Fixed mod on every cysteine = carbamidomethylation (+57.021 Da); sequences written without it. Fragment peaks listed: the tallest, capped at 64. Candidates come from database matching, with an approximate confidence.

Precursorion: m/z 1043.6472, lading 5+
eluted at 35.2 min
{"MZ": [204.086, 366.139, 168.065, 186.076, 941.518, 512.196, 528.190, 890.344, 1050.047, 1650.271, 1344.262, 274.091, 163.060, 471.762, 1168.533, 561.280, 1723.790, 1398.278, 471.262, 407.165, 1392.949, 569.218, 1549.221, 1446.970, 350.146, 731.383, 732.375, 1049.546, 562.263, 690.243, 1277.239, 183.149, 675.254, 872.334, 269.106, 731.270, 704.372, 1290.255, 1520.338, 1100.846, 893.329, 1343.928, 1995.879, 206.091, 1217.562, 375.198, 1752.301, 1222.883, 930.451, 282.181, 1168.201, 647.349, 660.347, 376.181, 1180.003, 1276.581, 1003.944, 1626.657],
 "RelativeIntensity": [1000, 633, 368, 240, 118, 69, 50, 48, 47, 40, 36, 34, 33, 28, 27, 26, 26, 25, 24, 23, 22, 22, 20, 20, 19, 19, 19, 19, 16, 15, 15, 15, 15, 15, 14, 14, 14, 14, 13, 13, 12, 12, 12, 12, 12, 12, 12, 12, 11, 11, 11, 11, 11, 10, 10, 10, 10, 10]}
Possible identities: not identified
Neutral mass: 5213.200 Da

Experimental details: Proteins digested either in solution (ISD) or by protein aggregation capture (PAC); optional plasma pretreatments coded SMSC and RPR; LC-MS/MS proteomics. Cleaved with trypsin. Frag. method: HCD.